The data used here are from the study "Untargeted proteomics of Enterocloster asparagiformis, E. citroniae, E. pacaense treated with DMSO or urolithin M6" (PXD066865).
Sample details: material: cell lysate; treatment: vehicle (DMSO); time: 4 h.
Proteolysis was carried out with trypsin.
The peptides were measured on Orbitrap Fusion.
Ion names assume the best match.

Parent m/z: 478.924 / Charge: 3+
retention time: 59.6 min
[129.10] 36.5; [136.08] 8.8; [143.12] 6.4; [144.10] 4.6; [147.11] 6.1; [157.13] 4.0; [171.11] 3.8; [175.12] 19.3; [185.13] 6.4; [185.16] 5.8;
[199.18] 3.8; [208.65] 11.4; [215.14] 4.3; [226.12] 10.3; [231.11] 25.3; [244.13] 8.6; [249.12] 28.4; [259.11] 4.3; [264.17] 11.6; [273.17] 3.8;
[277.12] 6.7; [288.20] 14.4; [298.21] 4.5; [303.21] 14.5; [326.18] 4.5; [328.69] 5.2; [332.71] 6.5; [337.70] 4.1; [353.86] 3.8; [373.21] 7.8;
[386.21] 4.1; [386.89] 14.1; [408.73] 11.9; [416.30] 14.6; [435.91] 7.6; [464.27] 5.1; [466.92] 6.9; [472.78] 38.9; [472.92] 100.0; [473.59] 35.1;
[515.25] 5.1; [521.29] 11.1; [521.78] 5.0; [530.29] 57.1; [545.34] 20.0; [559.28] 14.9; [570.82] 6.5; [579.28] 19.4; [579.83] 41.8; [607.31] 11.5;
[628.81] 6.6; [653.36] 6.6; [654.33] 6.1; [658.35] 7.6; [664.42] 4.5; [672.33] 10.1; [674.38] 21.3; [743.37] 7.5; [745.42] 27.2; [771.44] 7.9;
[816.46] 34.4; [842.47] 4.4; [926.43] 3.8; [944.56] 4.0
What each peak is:
- y1, 175.12
- y3++, 208.65
- internal DK, 244.13
- a2, 249.12
- b2-H2O, 259.11
- y4-H2O++, 264.17
- y4++, 273.17
- b2, 277.12
- y2, 303.21
- y5-H2O++, 328.69
- y5++, 337.70
- y9+++, 353.86
- y6++, 373.21
- internal DKAA, 386.21
- y10+++, 386.89
- y7++, 408.73
- y3, 416.30
- y11+++, 435.91
- y8-NH3++, 464.27
- y8++, 472.78
- precursor-H2O+++, 472.92
- y9-H2O++, 521.29
- y9-NH3++, 521.78
- y9++, 530.29
- y4, 545.34
- y10-H2O++, 570.82
- y10++, 579.83
- y11++, 653.36
- b6-H2O, 672.33
- y5, 674.38
- b7-H2O, 743.37
- y6, 745.42
- y7, 816.46
- y8, 944.56
Possible identities: {"EFVDKAAEEIKR": "secure"}
Chemical formula: C63H103N17O21; Calculated monoisotopic mass: 1433.7514 Da; Explained intensity: 67%; Bond coverage: 11 of 11; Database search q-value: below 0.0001; Source protein: Methionine--tRNA ligase (metG, C0CV54); Residues the ladder does not order: none